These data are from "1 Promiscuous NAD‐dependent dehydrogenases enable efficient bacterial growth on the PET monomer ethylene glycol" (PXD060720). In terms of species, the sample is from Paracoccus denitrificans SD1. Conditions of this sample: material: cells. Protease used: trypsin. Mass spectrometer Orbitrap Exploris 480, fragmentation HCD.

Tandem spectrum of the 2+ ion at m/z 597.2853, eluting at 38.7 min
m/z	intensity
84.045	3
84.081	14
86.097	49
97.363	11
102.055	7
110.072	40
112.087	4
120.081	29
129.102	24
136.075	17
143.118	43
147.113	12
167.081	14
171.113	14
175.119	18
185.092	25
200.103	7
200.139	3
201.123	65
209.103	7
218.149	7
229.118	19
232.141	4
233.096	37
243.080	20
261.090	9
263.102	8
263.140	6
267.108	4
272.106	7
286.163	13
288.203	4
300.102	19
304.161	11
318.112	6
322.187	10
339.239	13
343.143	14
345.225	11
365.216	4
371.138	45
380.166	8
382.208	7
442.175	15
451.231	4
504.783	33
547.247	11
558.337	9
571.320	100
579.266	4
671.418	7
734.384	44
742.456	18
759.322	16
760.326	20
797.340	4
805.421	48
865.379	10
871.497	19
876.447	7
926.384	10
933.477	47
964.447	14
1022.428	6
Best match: EMGAAYPELGR
Reliability: 0.99
Close rivals: nothing close
Chemical formula: C51H80N14O17S
Calculated monoisotopic mass: 1192.5547 Da
Mass error: +1.2 ppm
Explained intensity: 51%
Bonds covered: 8 of 10
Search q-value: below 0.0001
Measured neutral mass: 1192.556 Da
Fragment annotation:
84.045	3	immonium E-H2O
84.081	14	unknown
86.097	49	immonium L/I
97.363	11	unknown
102.055	7	a1+
110.072	40	unknown
112.087	4	immonium R-NH3
120.081	29	unknown
129.102	24	unknown
136.075	17	immonium Y
143.118	43	internal LG-CO
147.113	12	unknown
167.081	14	unknown
171.113	14	internal LG
175.119	18	y1+
185.092	25	unknown
200.103	7	internal GAA
200.139	3	unknown
201.123	65	unknown
209.103	7	unknown
218.149	7	unknown
229.118	19	unknown
232.141	4	y2+
233.096	37	a2+
243.080	20	b2-H2O+
261.090	9	b2+
263.102	8	unknown
263.140	6	unknown
267.108	4	unknown
272.106	7	unknown
286.163	13	y5++
288.203	4	unknown
300.102	19	b3-H2O+
304.161	11	unknown
318.112	6	b3+
322.187	10	unknown
339.239	13	unknown
343.143	14	unknown
345.225	11	y3+
365.216	4	unknown
371.138	45	b4-H2O+
380.166	8	unknown
382.208	7	unknown
442.175	15	b5-H2O+
451.231	4	unknown
504.783	33	unknown
547.247	11	unknown
558.337	9	unknown
571.320	100	y5+
579.266	4	unknown
671.418	7	unknown
734.384	44	y6+
742.456	18	unknown
759.322	16	unknown
760.326	20	unknown
797.340	4	unknown
805.421	48	y7+
865.379	10	unknown
871.497	19	unknown
876.447	7	unknown
926.384	10	unknown
933.477	47	y9+
964.447	14	unknown
1022.428	6	unknown